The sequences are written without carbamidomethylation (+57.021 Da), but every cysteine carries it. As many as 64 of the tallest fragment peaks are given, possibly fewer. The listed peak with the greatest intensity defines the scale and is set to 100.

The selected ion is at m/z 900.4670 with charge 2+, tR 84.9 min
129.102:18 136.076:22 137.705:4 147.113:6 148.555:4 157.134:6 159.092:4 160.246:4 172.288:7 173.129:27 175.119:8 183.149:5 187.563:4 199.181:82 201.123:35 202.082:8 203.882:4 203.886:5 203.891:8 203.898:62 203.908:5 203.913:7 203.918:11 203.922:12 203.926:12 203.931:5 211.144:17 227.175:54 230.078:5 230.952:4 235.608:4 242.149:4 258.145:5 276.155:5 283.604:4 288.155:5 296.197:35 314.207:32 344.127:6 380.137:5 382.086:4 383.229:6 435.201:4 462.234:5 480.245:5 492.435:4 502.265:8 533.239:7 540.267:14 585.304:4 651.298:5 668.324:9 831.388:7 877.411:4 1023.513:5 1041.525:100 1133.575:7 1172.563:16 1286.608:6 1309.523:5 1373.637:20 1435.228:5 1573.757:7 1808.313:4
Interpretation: LISLSNMPLYQTYEK, probability 99%
Modified residues: none | Chemical formula: C82H130N18O25S | Calculated mass: 1798.9175 Da | Mass error: +1.1 ppm | Matched intensity: 67% | Bond coverage: 11 of 14 | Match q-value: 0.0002
Labelled peaks: y8 (1041.525), a2 (199.181), b2 (227.175), int IS (201.123), b3-H2O (296.197), b3 (314.207), int IS-CO (173.129), Y immonium (136.076), y11 (1373.637), y1-H2O (129.102), int PL (211.144), y9 (1172.563), y4 (540.267), y5 (668.324), int PLYQ (502.265), int SN (202.082), y6 (831.388), y13 (1573.757), y1 (147.113), y10 (1286.608), int SLS (288.155), y8-H2O (1023.513), int PL-CO (183.149), y5-NH3 (651.298), y2-H2O (258.145), y2 (276.155)

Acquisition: Protein cleavage by trypsin. The instrument in this experiment was Q Exactive.